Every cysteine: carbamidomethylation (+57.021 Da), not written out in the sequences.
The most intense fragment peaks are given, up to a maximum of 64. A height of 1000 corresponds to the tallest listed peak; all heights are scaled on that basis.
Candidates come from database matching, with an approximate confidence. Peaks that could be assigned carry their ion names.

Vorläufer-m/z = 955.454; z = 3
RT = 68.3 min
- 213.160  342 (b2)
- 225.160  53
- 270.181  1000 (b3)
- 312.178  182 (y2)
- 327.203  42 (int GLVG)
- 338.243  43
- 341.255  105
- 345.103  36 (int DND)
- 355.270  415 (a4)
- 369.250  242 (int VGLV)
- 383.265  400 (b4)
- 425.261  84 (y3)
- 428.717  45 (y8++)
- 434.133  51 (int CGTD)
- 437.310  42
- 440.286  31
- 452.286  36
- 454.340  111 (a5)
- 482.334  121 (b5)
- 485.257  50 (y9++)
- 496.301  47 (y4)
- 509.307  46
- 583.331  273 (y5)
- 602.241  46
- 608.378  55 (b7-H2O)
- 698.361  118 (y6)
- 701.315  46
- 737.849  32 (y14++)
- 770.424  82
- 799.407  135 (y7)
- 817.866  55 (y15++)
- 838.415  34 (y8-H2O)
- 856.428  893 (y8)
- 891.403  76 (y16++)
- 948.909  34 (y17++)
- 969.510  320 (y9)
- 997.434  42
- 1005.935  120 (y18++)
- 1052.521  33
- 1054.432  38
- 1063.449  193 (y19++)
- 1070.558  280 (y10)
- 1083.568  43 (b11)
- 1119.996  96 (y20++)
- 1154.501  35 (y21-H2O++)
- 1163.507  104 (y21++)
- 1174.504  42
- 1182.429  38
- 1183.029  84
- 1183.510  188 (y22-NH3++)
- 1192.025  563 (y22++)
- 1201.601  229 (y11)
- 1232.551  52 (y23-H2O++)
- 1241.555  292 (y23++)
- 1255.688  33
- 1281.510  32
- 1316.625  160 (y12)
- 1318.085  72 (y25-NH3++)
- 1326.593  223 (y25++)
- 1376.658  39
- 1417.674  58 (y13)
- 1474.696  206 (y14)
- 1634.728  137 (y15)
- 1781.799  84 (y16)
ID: IVGLVGSIDNDFCGTDMTIGTDSALHR
Confidence in the match: 99%
Modifications: only the fixed ones
Calculated mass: 2863.3480 Da
Intensity explained: 90%
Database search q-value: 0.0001
Protein: ATP-dependent 6-phosphofructokinase (PSYICH_LOCUS2601, A0A9P0CLU4)
Position in protein: 164-190
Precursor neutral mass: 2863.340 Da
Order not shown by the fragments: I1-V2, H26-R27

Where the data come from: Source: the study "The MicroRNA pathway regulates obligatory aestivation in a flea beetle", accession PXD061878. The origin of the sample is Psylliodes chrysocephalus. Recorded for this sample: material: whole body, adult females (pool of 4). Proteins were cut into peptides with trypsin. Spectra were acquired by HCD fragmentation; the instrument was Q Exactive.